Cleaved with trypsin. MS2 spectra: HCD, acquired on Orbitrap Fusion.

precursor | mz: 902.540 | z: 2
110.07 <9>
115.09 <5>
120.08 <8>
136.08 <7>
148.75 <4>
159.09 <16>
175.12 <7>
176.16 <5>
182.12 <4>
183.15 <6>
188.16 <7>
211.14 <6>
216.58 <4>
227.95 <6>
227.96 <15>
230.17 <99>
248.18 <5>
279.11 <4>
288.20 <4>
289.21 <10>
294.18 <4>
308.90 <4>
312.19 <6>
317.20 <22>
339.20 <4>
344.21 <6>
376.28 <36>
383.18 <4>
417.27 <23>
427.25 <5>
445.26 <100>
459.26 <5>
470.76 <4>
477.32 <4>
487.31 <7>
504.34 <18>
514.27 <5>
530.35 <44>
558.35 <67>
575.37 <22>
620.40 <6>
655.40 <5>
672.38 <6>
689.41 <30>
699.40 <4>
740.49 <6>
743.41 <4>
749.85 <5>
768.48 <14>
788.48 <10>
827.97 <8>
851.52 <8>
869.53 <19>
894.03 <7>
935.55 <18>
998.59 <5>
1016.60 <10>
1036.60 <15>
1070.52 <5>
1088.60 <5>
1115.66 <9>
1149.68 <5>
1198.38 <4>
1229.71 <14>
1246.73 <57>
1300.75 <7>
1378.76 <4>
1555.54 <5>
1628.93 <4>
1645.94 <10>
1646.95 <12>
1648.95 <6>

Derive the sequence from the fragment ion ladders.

From precursor m/z 902.540 and charge 2+, the neutral mass comes to 1803.065 Da.

y series, reading in from the C-terminus, initial value water plus a proton (19.018):
y1 376.28: +357.26 = K(+229.16)
y2 504.34: +128.06 = Q
y3 575.37: +71.03 = A
y4 689.41: +114.04 = N
y5 788.48: +99.07 = V
y6 935.55: +147.07 = F
y7 1036.60: +101.05 = T
y8 1149.68: +113.08 = L/I
y9 1246.73: +97.05 = P
Intact peptide (MH+) less the final y ion: 557.34 = an unresolved gap

The b series is read from the N-terminus and starts from a proton (1.007):
b1 317.20: +316.19 = S with the terminal +229.16
b2 445.26: +128.06 = Q
b3 558.35: +113.09 = L/I
b4 655.40: +97.05 = P
b5 768.48: +113.08 = L/I
b6 869.53: +101.05 = T
b7 1016.60: +147.07 = F
b8 1115.66: +99.06 = V
b9 1229.71: +114.05 = N
b10 1300.75: +71.04 = A
Going from the last b ion to the whole peptide (MH+ minus water): 485.31 = a gap that may be K(+229.16) + Q (this step gives no order)

matched_peptide = [TMT6plex]-SQLPLTFVNAQK[TMT6plex]; calculated_mass = 1803.066 Da. The ladders do not distinguish L from I.

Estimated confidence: high, 99%
Fragment annotation:
mz,ion
120.08,imm. F
183.15,internal LP-CO
211.14,internal LP
230.17,tag ion
289.21,a1
294.18,internal PLT-H2O
312.19,internal PLT
317.20,b1
339.20,internal QLP
376.28,y1
417.27,a2
427.25,b2-H2O
445.26,b2
459.26,internal PLTF
487.31,y2-NH3
504.34,y2
530.35,a3
558.35,b3
575.37,y3
655.40,b4
672.38,y4-NH3
689.41,y4
740.49,a5
768.48,b5
788.48,y5
851.52,b6-H2O
869.53,b6
894.03,parent-NH3^2
935.55,y6
998.59,b7-H2O
1016.60,b7
1036.60,y7
1115.66,b8
1149.68,y8
1229.71,b9
1246.73,y9
1300.75,b10